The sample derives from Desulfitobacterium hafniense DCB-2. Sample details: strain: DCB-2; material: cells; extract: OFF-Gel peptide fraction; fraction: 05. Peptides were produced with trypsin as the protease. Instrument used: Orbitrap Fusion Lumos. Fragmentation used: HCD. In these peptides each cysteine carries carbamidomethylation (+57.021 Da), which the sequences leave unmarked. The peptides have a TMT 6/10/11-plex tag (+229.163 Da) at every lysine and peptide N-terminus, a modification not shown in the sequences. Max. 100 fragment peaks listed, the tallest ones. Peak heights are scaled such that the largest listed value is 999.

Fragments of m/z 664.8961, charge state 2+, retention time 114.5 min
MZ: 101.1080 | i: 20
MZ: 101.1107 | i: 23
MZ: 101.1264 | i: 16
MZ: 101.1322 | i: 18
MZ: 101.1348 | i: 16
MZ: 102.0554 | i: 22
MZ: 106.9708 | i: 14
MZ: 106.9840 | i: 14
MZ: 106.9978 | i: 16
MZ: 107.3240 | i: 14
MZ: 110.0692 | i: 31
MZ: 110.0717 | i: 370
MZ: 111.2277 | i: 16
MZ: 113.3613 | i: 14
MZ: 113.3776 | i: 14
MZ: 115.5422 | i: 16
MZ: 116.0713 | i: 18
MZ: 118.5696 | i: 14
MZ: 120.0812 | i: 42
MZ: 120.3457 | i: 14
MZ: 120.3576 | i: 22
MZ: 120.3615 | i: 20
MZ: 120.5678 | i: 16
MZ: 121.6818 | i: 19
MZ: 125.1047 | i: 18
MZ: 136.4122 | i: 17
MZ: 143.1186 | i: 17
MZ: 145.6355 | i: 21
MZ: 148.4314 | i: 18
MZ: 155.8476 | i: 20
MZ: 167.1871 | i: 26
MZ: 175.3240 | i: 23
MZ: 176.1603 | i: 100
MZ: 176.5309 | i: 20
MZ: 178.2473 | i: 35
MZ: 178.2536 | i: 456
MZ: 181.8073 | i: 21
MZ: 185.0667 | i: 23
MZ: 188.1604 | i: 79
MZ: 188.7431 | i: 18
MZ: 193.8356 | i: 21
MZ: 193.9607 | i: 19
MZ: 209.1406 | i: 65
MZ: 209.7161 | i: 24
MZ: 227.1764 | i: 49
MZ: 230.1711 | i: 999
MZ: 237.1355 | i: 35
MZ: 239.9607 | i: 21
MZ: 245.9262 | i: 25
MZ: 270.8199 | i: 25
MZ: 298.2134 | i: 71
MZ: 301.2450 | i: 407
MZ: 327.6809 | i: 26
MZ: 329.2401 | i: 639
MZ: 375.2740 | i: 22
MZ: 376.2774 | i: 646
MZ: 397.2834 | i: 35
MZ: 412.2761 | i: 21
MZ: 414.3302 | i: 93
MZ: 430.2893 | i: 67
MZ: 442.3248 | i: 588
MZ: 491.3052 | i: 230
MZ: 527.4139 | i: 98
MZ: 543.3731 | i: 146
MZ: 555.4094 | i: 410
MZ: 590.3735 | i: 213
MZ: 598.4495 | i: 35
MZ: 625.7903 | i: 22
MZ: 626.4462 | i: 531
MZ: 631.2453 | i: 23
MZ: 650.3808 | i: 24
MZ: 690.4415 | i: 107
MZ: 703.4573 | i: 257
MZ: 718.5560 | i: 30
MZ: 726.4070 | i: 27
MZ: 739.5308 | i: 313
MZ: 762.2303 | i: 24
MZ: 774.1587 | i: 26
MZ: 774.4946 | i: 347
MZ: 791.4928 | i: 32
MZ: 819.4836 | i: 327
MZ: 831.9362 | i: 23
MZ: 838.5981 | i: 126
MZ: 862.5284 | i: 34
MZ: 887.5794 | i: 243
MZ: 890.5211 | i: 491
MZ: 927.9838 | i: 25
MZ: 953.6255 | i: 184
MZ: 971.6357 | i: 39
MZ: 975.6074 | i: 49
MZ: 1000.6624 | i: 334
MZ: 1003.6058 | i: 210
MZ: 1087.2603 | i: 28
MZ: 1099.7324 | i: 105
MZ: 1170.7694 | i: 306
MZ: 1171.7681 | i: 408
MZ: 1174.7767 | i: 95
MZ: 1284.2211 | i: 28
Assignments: 329.2401: b1, 430.2893: b2, 543.3731: b3, 690.4415: b4, 819.4836: b5, 890.5211: b6, 1003.6058: b7, 412.2761: b2-H2O, 301.2450: a1, 791.4928: a5, 862.5284: a6, 975.6074: a7, 102.0554: Imm-E, 110.0717: Imm-H, 120.0812: Imm-F, 230.1711: whole tag
What it could be:
1. VTIFEALHVA, 98%
PTMs: only the fixed ones
Chemical formula: C60[13C]4H102N13[15N]O16
Calculated monoisotopic mass: 1327.7703 Da
Explained intensity: 34%
Bonds covered: 7 of 9
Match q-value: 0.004
Protein match: Glutamate synthase (NADPH), homotetrameric (Dhaf_3501, B8FQ58)
Measured neutral mass: 1327.778 Da